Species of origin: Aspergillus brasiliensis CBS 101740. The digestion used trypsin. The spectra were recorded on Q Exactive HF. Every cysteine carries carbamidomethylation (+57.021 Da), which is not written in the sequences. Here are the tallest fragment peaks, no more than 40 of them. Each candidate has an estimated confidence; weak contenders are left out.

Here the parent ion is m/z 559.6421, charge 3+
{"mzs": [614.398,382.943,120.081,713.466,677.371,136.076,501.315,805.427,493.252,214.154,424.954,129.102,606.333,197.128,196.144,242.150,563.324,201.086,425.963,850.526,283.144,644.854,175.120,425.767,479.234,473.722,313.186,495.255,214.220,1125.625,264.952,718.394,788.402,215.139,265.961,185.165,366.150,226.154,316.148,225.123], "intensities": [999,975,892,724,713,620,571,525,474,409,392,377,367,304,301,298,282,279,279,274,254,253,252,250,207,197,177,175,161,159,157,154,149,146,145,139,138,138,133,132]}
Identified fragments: 175.120 [y1 +R] | 501.315 [y5] | 614.398 [y6 +I] | 713.466 [y7 +V] | 850.526 [y8 +H] | 425.767 [y8++] | 563.324 [y11++ +SST] | 644.854 [y12++ +Y] | 718.394 [y13++ +F] | 242.150 [b2 +QL] | 225.123 [b2-NH3] | 473.722 [b8-H2O++] | 214.154 [a2] | 120.081 [imm. F] | 136.076 [imm. Y]
Candidates, best first:
1. QLFYSSTHVIGVGIR (0.99)
Theoretical neutral mass: 1675.9046 Da; Mass error: -0.1 ppm; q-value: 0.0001; Protein: Amine oxidase domain-containing protein (ASPBRDRAFT_38309, A0A1L9UWC2); Order taken from the database: Q1-L2, S5-T7, G11-I14